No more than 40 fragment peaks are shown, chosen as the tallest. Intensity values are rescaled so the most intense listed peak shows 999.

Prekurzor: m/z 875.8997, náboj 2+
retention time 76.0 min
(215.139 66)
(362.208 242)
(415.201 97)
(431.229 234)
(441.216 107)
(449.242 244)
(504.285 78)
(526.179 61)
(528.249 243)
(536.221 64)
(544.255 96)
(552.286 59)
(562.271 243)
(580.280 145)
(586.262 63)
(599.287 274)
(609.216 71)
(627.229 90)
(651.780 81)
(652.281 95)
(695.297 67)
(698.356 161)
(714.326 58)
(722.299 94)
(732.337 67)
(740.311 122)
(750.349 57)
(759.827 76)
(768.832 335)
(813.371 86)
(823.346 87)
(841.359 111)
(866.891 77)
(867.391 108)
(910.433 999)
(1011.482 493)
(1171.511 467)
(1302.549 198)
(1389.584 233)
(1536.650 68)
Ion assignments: 215.139 [b2] | 362.208 [b3] | 431.229 [b4-H2O] | 441.216 [y3] | 449.242 [b4] | 526.179 [FSMC[+57.0215] internal] | 528.249 [y4] | 552.286 [a5] | 562.271 [b5-H2O] | 580.280 [b5] | 586.262 [y10 2+] | 599.287 [y5] | 651.780 [y11 2+] | 652.281 [y11 2+ isotope] | 695.297 [y12 2+] | 698.356 [y6] | 722.299 [b6-H2O] | 740.311 [b6] | 759.827 [y13-H2O 2+] | 768.832 [y13 2+] | 823.346 [b7-H2O] | 841.359 [b7] | 866.891 [precursor-H2O 2+] | 867.391 [precursor-NH3 2+] | 910.433 [y8] | 1011.482 [y9] | 1171.511 [y10] | 1302.549 [y11] | 1389.584 [y12] | 1536.650 [y13]
Best match: TLFSMC[+57.0215]TPDVASYMK, 99%
Modifications: carbamidomethylation on C6; Molecular formula: C76H119N17O24S3; Matched intensity: 88%; Bonds covered: 10 of 14; Order not fixed by the main ion series: T1-L2, P8-D9, Y13-K15

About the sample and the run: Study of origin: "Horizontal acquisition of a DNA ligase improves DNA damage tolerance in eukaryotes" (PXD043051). The sample was prepared from Adineta vaga. Experimental condition: material: whole animal soluble protein extract. Proteins were cut into peptides with trypsin. What were the spectra measured on? timsTOF Pro.